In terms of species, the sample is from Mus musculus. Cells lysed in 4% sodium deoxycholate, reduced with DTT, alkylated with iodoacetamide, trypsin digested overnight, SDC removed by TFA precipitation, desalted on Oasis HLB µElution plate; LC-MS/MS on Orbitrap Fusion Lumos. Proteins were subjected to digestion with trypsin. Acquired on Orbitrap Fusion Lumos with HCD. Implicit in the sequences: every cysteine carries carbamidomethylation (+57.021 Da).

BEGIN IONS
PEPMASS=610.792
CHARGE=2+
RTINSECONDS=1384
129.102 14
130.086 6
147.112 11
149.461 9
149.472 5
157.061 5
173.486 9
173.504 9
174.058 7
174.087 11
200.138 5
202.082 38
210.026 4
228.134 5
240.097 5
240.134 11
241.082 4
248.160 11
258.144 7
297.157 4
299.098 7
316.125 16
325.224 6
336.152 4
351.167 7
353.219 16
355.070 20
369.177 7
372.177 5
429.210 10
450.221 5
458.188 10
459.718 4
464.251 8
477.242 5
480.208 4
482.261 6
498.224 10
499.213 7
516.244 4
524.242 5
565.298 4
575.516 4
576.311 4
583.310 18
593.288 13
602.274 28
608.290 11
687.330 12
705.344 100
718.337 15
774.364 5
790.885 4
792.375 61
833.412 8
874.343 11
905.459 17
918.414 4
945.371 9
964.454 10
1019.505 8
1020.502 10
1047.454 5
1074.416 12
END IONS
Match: NSNLSPGTSDTK
Assignment confidence: very high
Other possibilities: none in contention
PTMs: none; Chemical formula: C48H81N15O22; Intensity explained: 59%; Cleavages seen: 8 of 11; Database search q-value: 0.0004; Species: Mus musculus; Neutral mass: 1219.569 Da
Fragment annotation: [(129.102, "y1-H2O"), (130.086, "y1-NH3"), (147.112, "y1"), (174.087, "a2"), (200.138, "internal NL-CO"), (202.082, "b2"), (228.134, "internal NL"), (248.160, "y2"), (299.098, "b3-NH3"), (316.125, "b3"), (429.210, "b4"), (450.221, "y4"), (458.188, "internal PGTSD"), (498.224, "b5-H2O"), (499.213, "b5-NH3"), (516.244, "b5"), (602.274, "p-NH3^2"), (608.290, "y6"), (687.330, "y7-H2O"), (705.344, "y7"), (774.364, "y8-H2O"), (792.375, "y8"), (905.459, "y9"), (1019.505, "y10"), (1020.502, "y10 13C")]